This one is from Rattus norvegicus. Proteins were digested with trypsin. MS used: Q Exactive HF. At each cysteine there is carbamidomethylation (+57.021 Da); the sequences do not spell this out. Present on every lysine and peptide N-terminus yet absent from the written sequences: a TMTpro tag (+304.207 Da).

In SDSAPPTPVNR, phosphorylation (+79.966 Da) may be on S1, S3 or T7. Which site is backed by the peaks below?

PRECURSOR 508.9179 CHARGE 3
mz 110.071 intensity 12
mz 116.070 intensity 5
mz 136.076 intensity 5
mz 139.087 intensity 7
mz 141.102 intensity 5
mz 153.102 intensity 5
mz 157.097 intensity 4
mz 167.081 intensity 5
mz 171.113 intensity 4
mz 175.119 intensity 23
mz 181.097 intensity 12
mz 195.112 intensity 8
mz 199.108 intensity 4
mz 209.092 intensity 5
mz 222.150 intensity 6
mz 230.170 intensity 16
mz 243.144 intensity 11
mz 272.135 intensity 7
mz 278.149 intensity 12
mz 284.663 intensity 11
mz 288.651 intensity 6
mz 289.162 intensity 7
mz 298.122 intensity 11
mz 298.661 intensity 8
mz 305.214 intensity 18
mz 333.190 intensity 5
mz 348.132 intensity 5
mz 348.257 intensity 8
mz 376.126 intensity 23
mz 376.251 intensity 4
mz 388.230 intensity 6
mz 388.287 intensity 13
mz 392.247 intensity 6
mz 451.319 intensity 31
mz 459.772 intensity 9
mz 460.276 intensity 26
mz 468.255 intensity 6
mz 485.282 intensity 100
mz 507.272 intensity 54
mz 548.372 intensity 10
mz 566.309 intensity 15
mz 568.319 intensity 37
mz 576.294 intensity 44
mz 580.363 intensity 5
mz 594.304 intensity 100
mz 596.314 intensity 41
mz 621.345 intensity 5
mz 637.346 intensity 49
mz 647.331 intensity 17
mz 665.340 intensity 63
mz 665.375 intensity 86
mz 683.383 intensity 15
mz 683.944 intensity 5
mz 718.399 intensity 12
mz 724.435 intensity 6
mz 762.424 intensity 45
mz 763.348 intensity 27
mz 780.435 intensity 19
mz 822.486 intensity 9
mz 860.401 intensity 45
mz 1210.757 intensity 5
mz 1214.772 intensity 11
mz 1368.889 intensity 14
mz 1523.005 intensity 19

T7 fits b3 at 594.304, b4 at 665.340 and y7 at 860.401; the alternative, S3, fails to. What is seen for b2 at 507.272, b3 at 594.304 and b4 at 665.340 fits T7 and does not fit S1. So it is T7: SDSAPPT[Phospho]PVNR.

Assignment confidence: 0.99
Peak identities: 175.119 = y1; 289.162 = y2; 388.230 = y3; 485.282 = y4; 243.144 = y4++; 763.348 = y6; 860.401 = y7; 392.247 = b1; 507.272 = b2; 594.304 = b3; 665.340 = b4; 272.135 = y2-NH3; 468.255 = y4-NH3; 568.319 = y5-H3PO4; 284.663 = y5-H3PO4++; 665.375 = y6-H3PO4; 333.190 = y6-H3PO4++; 762.424 = y7-H3PO4; 576.294 = b3-H2O; 647.331 = b4-H2O; 566.309 = a3; 637.346 = a4; 195.112 = int. PP; 376.126 = int. PPT[Phospho]; 305.214 = cleaved tag